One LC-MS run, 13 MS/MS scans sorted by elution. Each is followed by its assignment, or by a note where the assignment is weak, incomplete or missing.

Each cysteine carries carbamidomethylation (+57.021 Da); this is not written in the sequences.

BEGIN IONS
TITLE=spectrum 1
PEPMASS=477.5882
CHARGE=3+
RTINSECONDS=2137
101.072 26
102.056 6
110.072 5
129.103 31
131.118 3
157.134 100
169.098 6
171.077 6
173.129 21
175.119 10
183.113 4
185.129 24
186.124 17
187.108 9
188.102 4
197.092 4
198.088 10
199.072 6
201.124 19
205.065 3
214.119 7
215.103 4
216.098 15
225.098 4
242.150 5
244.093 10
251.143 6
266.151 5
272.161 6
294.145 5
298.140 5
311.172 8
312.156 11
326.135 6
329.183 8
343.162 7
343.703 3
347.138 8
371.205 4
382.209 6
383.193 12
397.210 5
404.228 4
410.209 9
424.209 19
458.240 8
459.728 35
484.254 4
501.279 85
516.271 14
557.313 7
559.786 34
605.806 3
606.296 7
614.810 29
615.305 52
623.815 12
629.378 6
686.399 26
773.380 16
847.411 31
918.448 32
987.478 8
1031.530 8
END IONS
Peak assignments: nothing assigned
Possible peptides: unidentified

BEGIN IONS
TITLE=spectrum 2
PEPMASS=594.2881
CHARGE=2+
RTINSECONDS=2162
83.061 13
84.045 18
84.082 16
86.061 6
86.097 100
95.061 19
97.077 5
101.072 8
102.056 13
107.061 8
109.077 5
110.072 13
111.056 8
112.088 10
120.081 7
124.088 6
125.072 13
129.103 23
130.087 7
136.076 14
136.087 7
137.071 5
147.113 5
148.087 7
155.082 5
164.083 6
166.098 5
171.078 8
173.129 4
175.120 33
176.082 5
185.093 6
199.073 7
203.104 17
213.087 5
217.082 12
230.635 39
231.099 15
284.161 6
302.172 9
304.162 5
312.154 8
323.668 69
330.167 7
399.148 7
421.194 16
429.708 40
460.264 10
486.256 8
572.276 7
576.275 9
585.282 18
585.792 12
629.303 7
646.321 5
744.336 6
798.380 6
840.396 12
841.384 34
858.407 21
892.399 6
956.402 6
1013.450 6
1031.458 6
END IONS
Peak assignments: 84.05: Imm-E-H2O | 86.10: Imm-L/I | 102.06: Imm-E | 112.09: Imm-R-NH3 | 175.12: y1 | 185.09: int PD-CO | 199.07: b2-H2O | 213.09: int PD | 217.08: b2 | 302.17: a3 | 304.16: y2 | 312.15: b3-H2O | 323.67: y5++ | 330.17: b3 | 399.15: int PDAD | 421.19: y7-NH3++ | 429.71: y7++ | 460.26: y3 | 585.28: precursor-H2O++ | 629.30: y5-NH3 | 744.34: y6-NH3 | 840.40: y7-H2O | 841.38: y7-NH3 | 858.41: y7 | 1013.45: b9
Possible peptides:
1. (fo)-STLPDADRER - likely, 65%
2. S(fo)TLPDADRER - unlikely, 15%
3. ST(fo)LPDADRER - unlikely, 5%
Positional isomers that this scan does not fully resolve.

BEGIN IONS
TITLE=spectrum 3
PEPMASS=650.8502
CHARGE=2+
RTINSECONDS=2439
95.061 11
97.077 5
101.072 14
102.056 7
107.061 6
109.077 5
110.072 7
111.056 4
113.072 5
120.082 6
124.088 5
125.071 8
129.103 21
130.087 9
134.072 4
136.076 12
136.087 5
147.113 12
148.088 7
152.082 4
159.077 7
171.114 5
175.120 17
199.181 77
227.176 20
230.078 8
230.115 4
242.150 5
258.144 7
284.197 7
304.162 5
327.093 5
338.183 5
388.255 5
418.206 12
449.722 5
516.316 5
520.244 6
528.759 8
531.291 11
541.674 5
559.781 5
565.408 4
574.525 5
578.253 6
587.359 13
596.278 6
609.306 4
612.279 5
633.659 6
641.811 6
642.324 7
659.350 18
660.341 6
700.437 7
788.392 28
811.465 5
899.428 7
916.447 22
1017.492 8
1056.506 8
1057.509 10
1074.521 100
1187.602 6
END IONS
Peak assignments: 101.07: Imm-Q | 102.06: Imm-E | 159.08: int GT | 171.11: int IG | 175.12: y1 | 199.18: a2 | 227.18: b2 | 230.12: int TQ | 242.15: int QL | 284.20: b3 | 304.16: y2 | 418.21: y3 | 449.72: y7-H2O++ | 528.76: y9-H2O++ | 531.29: y4 | 659.35: y5 | 788.39: y6 | 899.43: y7-NH3 | 916.45: y7 | 1017.49: y8 | 1056.51: y9-H2O | 1057.51: y9-H2O isotope | 1074.52: y9 | 1187.60: y10
Possible peptides:
1. IIGTQEQLNQ(deam)R - confident, 98%
Calculated mass: 1299.6783 Da
Explained intensity: 61%
Protein match: Spectrin beta chain (Sptbn2, Q68FG2)
Order not fixed by the main ion series: none

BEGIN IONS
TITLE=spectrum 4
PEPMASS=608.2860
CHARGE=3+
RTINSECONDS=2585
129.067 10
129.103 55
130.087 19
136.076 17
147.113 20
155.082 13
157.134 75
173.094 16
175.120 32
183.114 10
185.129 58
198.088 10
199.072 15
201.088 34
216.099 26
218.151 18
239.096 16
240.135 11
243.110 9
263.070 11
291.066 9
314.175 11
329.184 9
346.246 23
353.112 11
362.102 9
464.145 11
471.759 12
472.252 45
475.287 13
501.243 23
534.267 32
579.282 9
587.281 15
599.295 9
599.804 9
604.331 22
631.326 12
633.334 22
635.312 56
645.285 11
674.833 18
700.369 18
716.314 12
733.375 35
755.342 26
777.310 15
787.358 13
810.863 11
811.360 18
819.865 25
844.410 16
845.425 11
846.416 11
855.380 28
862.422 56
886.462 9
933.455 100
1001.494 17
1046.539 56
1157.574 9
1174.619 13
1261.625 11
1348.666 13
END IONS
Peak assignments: 129.10: y1-H2O | 130.09: y1-NH3 | 147.11: y1 | 157.13: a2 | 173.09: int AE-CO | 185.13: b2 | 201.09: int AE | 218.15: y2 | 314.18: b3 | 329.18: int EKA | 346.25: y3 | 464.15: int ECSS | 475.29: y4 | 604.33: y5 | 733.38: y6 | 755.34: y13++ | 777.31: b7 | 810.86: y14-H2O++ | 811.36: y14-H2O++ isotope | 819.87: y14++ | 844.41: y7-H2O | 855.38: y15++ | 862.42: y7 | 933.46: y8 | 1046.54: y9 | 1157.57: y10-H2O
Possible peptides:
1. IAECSSQ(deam)LAEEEEKAK - unlikely, 30%

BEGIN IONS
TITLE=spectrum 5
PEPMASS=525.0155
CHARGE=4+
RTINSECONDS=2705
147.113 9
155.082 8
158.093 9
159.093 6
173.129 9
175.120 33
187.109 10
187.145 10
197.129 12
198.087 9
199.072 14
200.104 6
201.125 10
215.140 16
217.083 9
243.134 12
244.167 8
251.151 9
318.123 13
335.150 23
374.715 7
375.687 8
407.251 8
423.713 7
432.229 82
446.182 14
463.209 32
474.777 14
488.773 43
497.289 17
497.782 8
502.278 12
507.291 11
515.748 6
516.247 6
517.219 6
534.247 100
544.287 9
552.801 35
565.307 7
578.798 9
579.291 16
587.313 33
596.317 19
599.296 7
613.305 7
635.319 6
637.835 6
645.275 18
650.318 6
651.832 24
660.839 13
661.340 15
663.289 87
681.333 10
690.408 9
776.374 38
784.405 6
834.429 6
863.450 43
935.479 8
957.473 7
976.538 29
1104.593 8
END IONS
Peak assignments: 158.09: y1-NH3 | 175.12: y1 | 199.07: int SE-H2O | 200.10: int AQ | 215.14: int EL-CO | 217.08: int SE | 243.13: int EL | 251.15: b2 | 318.12: y2-NH3 | 335.15: y2 | 374.72: b6++ | 407.25: b3 | 423.71: b7-NH3++ | 432.23: b7++ | 446.18: y3-NH3 | 463.21: y3 | 488.77: b8++ | 517.22: y4-NH3 | 534.25: y4 | 544.29: b9-NH3++ | 552.80: b9++ | 587.31: b10-H2O++ | 596.32: b10++ | 645.28: y5-H2O | 651.83: b11-H2O++ | 660.84: b11++ | 661.34: b11++ isotope | 663.29: y5 | 776.37: y6 | 863.45: b7 | 976.54: b8 | 1104.59: b9
Possible peptides:
1. LHRVNQDLQSELEAQCR isolated at M+1 - confident, 99%
Calculated mass: 2095.0229 Da
Explained intensity: 74%
Order not fixed by the main ion series: L1-H2, V4-Q6

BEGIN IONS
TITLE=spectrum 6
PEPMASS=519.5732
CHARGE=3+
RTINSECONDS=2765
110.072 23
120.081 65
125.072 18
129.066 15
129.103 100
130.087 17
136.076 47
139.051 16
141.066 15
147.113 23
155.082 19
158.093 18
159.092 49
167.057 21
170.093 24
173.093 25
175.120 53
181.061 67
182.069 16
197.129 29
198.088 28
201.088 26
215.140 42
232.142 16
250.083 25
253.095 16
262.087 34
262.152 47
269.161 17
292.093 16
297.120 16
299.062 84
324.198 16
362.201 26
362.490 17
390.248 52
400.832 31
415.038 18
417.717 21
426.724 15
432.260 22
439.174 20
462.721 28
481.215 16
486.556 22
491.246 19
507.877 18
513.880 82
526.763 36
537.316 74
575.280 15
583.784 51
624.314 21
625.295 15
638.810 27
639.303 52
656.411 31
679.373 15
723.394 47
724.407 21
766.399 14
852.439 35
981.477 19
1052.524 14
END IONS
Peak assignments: 120.08: Imm-F | 158.09: y1-NH3 | 159.09: Imm-W | 173.09: int AE-CO | 175.12: y1 | 198.09: b2-CH4SO | 201.09: int AE | 262.09: b2 | 262.15: y2 | 269.16: y4++ | 362.20: y5++ | 390.25: y3 | 417.72: y6-H2O++ | 426.72: y6++ | 491.25: y7++ | 526.76: y8++ | 537.32: y4 | 583.78: y9++ | 638.81: y10-H2O++ | 639.30: y10-NH3++ | 723.39: y5 | 852.44: y6 | 981.48: y7 | 1052.52: y8
Possible peptides:
1. NM(ox)QNAEEWFKSR isolated at M+1 - confident, 99%
Calculated mass: 1554.6885 Da
Explained intensity: 44%
Order not fixed by the main ion series: N1-M2

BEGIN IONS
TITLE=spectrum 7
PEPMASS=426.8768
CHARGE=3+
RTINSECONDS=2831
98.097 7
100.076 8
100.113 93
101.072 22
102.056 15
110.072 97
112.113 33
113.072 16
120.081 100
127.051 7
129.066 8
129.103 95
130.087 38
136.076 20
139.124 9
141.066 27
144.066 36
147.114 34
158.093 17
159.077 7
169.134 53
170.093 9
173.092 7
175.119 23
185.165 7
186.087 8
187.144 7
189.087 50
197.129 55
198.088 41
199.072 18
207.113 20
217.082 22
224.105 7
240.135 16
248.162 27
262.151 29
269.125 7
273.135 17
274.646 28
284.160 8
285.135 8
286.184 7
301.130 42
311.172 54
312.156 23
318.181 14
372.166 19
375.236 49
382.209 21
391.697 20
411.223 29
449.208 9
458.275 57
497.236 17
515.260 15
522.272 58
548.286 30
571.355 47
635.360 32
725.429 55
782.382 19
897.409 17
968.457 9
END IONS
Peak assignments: 110.07: Imm-H | 112.11: a1 | 120.08: Imm-F | 129.10: y1-H2O | 130.09: y1-NH3 | 136.08: Imm-Y | 147.11: y1 | 169.13: a2 | 197.13: b2 | 248.16: y2 | 274.65: y4++ | 311.17: b3 | 372.17: int SFH | 382.21: b4 | 391.70: y6++ | 411.22: y3 | 449.21: y7++ | 497.24: b5 | 548.29: y4 | 782.38: y6 | 897.41: y7 | 968.46: y8
Possible peptides:
1. (+26)-LGNADSFHYTK - probable, 90%
Calculated mass: 1277.6041 Da
Explained intensity: 46%
Protein match: Unconventional myosin-Va (Myo5a, Q99104)
Order not fixed by the main ion series: L1-G2, S6-F7

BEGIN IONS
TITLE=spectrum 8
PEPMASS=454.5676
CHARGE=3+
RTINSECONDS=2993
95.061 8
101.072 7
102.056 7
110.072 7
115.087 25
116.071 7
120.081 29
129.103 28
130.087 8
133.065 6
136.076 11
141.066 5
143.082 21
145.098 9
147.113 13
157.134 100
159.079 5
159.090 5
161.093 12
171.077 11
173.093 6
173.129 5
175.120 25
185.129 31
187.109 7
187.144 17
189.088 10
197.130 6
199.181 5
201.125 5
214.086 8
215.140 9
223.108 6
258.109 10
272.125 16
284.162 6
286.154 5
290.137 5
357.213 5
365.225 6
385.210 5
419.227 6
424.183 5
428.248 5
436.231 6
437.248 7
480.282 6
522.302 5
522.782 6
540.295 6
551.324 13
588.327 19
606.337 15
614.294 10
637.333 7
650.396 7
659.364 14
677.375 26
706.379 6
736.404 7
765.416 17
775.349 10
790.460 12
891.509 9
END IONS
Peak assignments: 120.08: Imm-F | 157.13: a2 | 175.12: y1 | 185.13: b2 | 272.13: int TST-H2O | 290.14: int TST | 540.30: y10-H3PO4++ | 606.34: y5-H3PO4 | 677.38: y6-H3PO4 | 775.35: y6 | 790.46: y7-H3PO4 | 891.51: y8-H3PO4
Possible peptides:
1. AITSTLASS(ph)FKR - possible, 55%
2. AITSTLAS(ph)SFKR - possible, 40%
Positional isomers that this scan does not fully resolve.

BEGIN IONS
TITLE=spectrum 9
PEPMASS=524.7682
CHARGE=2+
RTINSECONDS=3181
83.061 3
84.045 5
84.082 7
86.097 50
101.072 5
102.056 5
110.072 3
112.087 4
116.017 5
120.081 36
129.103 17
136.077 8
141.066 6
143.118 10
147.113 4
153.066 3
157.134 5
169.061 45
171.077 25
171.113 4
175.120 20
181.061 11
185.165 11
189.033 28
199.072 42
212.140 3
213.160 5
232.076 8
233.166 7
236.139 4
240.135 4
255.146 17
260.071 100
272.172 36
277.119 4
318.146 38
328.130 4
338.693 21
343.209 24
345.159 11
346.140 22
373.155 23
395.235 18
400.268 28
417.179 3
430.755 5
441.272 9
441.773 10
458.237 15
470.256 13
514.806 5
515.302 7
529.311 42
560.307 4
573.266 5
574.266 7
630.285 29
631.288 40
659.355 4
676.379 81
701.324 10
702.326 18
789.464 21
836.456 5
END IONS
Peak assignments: 84.05: Imm-E-H2O | 84.08: Imm-K-NH3 | 86.10: Imm-L/I | 102.06: Imm-E | 112.09: Imm-R-NH3 | 120.08: Imm-F | 175.12: y1 | 189.03: b1 | 232.08: a2 | 255.15: y2-NH3 | 260.07: b2 | 272.17: y2 | 277.12: int FE | 338.69: y5++ | 345.16: a3 | 373.16: b3 | 395.24: y6++ | 400.27: y3 | 430.76: y7++ | 529.31: y4 | 659.36: y5-NH3 | 676.38: y5 | 789.46: y6
Possible peptides:
1. (fo)-CALFEKPR - probable, 90%
Calculated mass: 1047.5172 Da
Explained intensity: 54%
Order not fixed by the main ion series: none

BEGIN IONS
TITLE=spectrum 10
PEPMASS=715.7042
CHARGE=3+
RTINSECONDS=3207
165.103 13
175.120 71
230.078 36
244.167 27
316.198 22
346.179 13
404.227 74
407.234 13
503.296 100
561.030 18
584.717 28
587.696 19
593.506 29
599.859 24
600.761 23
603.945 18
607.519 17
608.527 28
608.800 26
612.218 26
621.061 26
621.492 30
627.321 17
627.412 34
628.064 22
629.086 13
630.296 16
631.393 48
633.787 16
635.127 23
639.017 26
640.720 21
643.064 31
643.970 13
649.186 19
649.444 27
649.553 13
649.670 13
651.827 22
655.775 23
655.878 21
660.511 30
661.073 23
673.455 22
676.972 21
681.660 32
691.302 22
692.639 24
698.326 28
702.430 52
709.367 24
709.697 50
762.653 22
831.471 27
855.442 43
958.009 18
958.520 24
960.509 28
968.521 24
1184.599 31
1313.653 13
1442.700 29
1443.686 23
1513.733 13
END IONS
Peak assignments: 175.12: y1 | 230.08: b2 | 316.20: y6++ | 404.23: y4 | 407.23: y8-H2O++ | 503.30: y5 | 631.39: y6 | 639.02: y17+++ | 702.43: y7 | 709.37: y13++ | 709.70: precursor-NH3+++ | 831.47: y8 | 855.44: b7 | 958.01: y17++ | 960.51: y9 | 968.52: b8 | 1184.60: b10 | 1313.65: b11 | 1442.70: b12 | 1513.73: b13
Possible peptides:
1. NDVERLQLSEEEAKVATGR isolated at M+1 - confident, 99%
Calculated mass: 2143.0869 Da
Explained intensity: 43%
Protein match: Unconventional myosin-Va (Myo5a, Q99104)
Order not fixed by the main ion series: N1-D2, V3-L6, S9-E10, A16-G18

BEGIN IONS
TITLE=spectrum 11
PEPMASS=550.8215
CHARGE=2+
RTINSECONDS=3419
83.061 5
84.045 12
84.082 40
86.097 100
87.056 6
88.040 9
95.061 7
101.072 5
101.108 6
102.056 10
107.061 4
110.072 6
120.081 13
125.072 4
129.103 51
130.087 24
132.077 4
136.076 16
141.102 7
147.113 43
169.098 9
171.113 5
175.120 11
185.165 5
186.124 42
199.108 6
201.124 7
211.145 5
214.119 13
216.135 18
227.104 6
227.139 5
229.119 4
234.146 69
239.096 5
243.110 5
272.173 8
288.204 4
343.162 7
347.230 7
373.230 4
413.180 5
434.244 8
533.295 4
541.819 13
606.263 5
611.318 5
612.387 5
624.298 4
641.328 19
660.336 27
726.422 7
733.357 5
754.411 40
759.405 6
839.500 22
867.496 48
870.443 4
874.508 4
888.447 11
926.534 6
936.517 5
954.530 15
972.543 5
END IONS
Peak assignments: 84.05: Imm-E-H2O | 84.08: Imm-K-NH3 | 86.10: Imm-L/I | 101.11: Imm-K | 102.06: Imm-E | 129.10: y1-H2O | 130.09: y1-NH3 | 147.11: y1 | 201.12: int IS | 216.14: y2-H2O | 227.14: b2 | 229.12: int VE | 234.15: y2 | 347.23: y3 | 373.23: y6++ | 541.82: precursor-H2O++ | 624.30: b5-NH3 | 641.33: b5 | 726.42: a6 | 754.41: b6 | 839.50: a7 | 867.50: b7 | 874.51: y7 | 926.53: a8 | 936.52: b8-H2O | 954.53: b8
Possible peptides:
1. (fo)-VVERELISK - probable, 85%
Calculated mass: 1099.6237 Da
Explained intensity: 66%
Order not fixed by the main ion series: V1-V2, R4-E5

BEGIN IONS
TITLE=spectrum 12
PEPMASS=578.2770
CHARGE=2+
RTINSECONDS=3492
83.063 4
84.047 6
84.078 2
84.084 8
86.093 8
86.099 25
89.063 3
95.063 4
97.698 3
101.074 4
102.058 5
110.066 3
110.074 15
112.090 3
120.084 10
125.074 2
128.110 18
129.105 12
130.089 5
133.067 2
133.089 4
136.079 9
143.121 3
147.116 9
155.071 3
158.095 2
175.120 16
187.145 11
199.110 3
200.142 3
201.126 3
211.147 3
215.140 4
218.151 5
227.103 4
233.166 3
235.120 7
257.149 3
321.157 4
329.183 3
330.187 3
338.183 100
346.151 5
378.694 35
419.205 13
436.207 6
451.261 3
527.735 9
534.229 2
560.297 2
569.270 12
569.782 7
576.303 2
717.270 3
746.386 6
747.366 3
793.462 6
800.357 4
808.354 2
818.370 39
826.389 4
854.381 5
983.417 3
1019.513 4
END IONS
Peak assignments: 136.08: Imm-Y | 158.10: y1-NH3 | 175.12: y1 | 257.15: a2 | 321.16: y2-NH3 | 338.18: y2 | 378.69: y5++ | 419.21: int DFR | 436.21: y6++ | 534.23: int DFRD | 569.27: precursor-H2O++ | 800.36: b6-H2O | 818.37: b6 | 854.38: y6-NH3 | 983.42: y7-NH3
Possible peptides:
1. (ac)-LEDFRDYR - probable, 85%
Calculated mass: 1154.5356 Da
Explained intensity: 49%
Order not fixed by the main ion series: L1-E2, F4-D6

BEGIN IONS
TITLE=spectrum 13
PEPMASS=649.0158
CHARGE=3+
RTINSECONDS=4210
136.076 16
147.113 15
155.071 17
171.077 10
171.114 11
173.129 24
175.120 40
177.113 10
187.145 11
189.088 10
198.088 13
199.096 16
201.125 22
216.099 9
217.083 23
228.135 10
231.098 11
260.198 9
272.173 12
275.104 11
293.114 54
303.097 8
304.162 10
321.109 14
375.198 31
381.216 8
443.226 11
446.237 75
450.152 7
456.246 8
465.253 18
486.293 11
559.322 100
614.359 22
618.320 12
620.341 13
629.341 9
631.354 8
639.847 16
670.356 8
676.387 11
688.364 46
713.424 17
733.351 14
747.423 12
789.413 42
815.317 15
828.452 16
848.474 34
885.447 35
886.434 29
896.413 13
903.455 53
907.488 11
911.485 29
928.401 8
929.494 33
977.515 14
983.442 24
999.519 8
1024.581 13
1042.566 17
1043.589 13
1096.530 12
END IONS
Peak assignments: 171.11: b1 | 175.12: y1 | 189.09: int DT-CO | 198.09: int NT-H2O | 216.10: int NT | 217.08: int DT | 228.14: int QV | 231.10: int TE | 304.16: y2 | 375.20: y3 | 443.23: y8-H2O++ | 446.24: y4 | 456.25: b8-H2O++ | 465.25: b8++ | 486.29: b4 | 559.32: y5 | 614.36: b5 | 620.34: b11-H2O++ | 629.34: b11++ | 670.36: y6-H2O | 688.36: y6 | 713.42: b6 | 789.41: y7 | 828.45: b7 | 885.45: y8-H2O | 886.43: y8-NH3 | 903.46: y8 | 911.49: b8-H2O | 929.49: b8 | 999.52: y9-NH3 | 1024.58: b9-H2O
Possible peptides:
1. (ac)-KTTLQVDTLNTELAAER - probable, 85%
Calculated mass: 1944.0164 Da
Explained intensity: 60%
Protein match: Myosin-10 (Myh10, Q61879)
Order not fixed by the main ion series: T2-L4

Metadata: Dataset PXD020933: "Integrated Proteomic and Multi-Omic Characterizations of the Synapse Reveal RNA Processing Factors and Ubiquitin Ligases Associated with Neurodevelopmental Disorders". Organisms in this study: Homo sapiens and Mus musculus. The study maps the composition of the excitatory synapse by proteomics of postsynaptic density (PSD) preparations from human iPSC-derived induced neurons and third-trimester fetal human cortex. It also maps the interactors of the neurodevelopmental disorder proteins CUL3 and DDX3X by immunoprecipitation from adult mouse cortex, with IgG as control. PSD fractionation (sucrose/Triton/deoxycholate) or antibody immunoprecipitation from cortex lysate; SDS-PAGE, gel slices trypsin-digested, peptides extracted, stage-tip desalting; nanoLC (EASY-nLC1200) on Q Exactive Plus Orbitrap. The sample: material: cortex; genotype: wild type; treatment: immunoprecipitation with anti-CUL3; time: adult; extract: immunoprecipitate. The enzyme used for digestion was trypsin. Ions fragmented via HCD.